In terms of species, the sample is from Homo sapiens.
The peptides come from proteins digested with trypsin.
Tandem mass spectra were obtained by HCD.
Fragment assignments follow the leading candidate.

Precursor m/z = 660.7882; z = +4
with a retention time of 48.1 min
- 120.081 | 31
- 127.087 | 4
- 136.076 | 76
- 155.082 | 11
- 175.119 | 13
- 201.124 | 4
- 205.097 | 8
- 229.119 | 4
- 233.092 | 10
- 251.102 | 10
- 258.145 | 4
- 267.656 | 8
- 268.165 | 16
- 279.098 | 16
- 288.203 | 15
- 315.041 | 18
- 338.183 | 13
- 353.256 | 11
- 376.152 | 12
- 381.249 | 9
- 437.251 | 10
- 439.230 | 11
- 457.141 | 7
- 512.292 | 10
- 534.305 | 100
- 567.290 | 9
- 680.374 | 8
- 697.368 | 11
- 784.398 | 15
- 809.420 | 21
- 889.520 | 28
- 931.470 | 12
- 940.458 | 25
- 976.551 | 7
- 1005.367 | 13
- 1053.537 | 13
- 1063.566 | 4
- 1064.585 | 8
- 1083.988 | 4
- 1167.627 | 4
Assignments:
  175.119 y1 +R
  338.183 y2 +Y
  437.251 y3 +V
  534.305 y4 +P
  267.656 y4^2
  697.368 y5 +Y
  784.398 y6 +S
  931.470 y7 +F
  1005.367 b9
  201.124 internal SL
  229.119 internal DI
  233.092 internal SY-H2O
  251.102 internal SY
  376.152 internal VEM(ox)
  120.081 F immonium
  136.076 Y immonium
Matches:
#1 SSLEDNEDDIVEM(ox)SEFSYPVYR - probable
Modified residues: oxidation on M13
Chemical formula: C113H166N26O45S
Precursor error: +0.6 ppm
Backbone bonds with an ion: 8 of 21
Protein: RCC1 and BTB domain-containing protein 2 (RCBTB2, O95199)
Protein positions: 421-442
Taxon: Homo sapiens
Neutral mass: 2639.124 Da
Residues whose order the peaks leave open: S1-D9, I10-E15